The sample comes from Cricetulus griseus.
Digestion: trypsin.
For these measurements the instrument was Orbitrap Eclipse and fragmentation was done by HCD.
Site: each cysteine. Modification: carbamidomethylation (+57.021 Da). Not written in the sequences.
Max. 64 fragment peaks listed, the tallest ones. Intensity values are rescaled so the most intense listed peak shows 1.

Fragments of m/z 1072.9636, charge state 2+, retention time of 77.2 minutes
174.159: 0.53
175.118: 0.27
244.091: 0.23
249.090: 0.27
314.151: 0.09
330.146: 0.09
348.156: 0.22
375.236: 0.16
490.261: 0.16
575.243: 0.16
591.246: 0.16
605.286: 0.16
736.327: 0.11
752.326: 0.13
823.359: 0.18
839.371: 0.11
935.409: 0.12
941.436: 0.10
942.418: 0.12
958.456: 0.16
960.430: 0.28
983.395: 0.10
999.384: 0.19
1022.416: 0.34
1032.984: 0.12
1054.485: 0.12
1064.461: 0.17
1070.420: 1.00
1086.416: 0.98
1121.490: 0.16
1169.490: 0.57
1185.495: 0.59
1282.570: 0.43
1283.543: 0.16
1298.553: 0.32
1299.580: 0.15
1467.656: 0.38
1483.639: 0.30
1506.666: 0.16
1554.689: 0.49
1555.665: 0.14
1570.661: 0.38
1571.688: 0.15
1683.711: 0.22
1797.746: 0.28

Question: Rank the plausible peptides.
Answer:
1. M[+15.9949]TVNESGQLVSCSMDDTVR (99%)

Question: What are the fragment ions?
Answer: y1 175.118 | int(NE) 244.091 | b2 249.090 | b3-H2O 330.146 | b3 348.156 | y3 375.236 | y4 490.261 | b5 591.246 | y5 605.286 | y6 736.327 | y7 823.359 | y8 983.395 | prec-NH3^2 1064.461 | y9 1070.420 | y10 1169.490 | y11 1282.570 | y13 1467.656 | y14 1554.689 | y15 1683.711 | y16 1797.746

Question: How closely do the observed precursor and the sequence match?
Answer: Using the theoretical m/z of 1072.9665, one obtains an error of -2.7 ppm.

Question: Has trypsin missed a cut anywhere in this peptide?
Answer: It has none.